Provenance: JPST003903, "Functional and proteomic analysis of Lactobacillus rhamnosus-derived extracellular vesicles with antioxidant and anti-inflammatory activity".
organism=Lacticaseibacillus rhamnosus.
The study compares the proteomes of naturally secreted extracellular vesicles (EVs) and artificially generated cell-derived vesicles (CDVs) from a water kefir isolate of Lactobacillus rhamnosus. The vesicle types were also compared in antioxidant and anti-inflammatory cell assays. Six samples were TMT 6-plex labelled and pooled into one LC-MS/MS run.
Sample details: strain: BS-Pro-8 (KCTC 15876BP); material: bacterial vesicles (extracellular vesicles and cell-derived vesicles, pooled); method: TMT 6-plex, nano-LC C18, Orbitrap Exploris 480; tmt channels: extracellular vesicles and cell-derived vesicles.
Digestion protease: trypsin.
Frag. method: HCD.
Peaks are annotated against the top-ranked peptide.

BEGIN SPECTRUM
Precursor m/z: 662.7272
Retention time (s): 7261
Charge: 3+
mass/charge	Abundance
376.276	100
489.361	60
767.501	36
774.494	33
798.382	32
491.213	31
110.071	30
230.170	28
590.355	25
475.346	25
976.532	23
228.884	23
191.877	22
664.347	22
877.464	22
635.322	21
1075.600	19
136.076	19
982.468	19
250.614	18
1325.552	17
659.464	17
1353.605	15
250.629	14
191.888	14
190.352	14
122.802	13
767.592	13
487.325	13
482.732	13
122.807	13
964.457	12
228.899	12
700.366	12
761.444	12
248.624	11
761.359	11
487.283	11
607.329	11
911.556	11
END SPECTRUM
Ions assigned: 376.276 = y1; 475.346 = y2; 659.464 = y4; 774.494 = y5; 911.556 = y6; 590.355 = b3; 877.464 = b6; 976.532 = b7; 1075.600 = b8; 664.347 = b10++; 110.071 = imm(H); 230.170 = cleaved tag
Possible identities:
  [TMT6plex]-FNVSAEVVHDAIVK[TMT6plex], 90%
PTMs: a TMT 6/10/11-plex tag on the N-terminus and a TMT 6/10/11-plex tag on K14; Calculated mass: 1985.1352 Da; Error: +12.4 ppm; Bonds covered: 8 of 13; Protein match: Pyrrolidone-carboxylate peptidase (pcp, A0AAP8LW23); Protein positions: 44-57; Taxon: Lacticaseibacillus rhamnosus; Observed mass: 1985.160 Da